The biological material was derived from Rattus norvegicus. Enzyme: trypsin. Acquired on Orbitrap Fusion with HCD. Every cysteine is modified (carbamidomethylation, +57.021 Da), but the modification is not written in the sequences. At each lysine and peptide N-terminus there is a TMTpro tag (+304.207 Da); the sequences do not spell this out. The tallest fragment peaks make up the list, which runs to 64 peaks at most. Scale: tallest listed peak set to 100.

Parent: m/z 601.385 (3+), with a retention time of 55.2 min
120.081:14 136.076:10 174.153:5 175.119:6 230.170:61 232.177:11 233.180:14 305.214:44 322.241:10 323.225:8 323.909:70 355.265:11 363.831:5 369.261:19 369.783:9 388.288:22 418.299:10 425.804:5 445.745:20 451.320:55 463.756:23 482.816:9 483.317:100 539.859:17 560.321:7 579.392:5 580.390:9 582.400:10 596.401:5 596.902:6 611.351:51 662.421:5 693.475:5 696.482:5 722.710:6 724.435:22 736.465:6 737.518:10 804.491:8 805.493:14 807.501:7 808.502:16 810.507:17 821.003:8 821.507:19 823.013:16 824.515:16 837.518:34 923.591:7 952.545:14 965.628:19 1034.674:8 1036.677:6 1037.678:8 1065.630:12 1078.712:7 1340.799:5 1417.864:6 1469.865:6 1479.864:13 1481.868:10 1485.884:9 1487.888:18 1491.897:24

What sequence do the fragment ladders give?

Precursor record: m/z 601.385 | charge 3+ | neutral mass 1801.133 Da.

Start at 19.018 (water plus a proton) and follow the y series from the C-terminus:
y1 451.320: +432.302 = K(+304.21)
y2 611.351: +160.031 = C(+57.02)
y3 724.435: +113.084 = L/I
y4 837.518: +113.083 = L/I
y5 952.545: +115.027 = D
y6 1065.630: +113.085 = L/I
How far from the last y ion to MH+? 736.51 = K(+304.21) with the terminal +304.21

b ladder as read from the N-terminus, with a proton (1.007) as the base:
b1 737.518: +736.511 = K(+304.21) with the terminal +304.21
b3 965.628: +228.110 = maybe D + L/I, or E + V, or M + P; order not shown
b4 1078.712: +113.084 = L/I
Last b -> MH+ - H2O (whole peptide): 705.42 = a gap (residues unknown)

The matched peptide reads KLDLLCK and has a calculated mass of 1801.132 Da. The mass differences alone cannot distinguish L from I.

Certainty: 99%
Peak assignments: 305.214 = tag ion, 369.261 = b1^2, 425.804 = b2^2, 451.320 = y1, 483.317 = b3^2, 539.859 = b4^2, 596.401 = b5^2, 596.902 = b5^2 iso1, 611.351 = y2, 724.435 = y3, 737.518 = b1, 837.518 = y4, 952.545 = y5, 965.628 = b3, 1065.630 = y6, 1078.712 = b4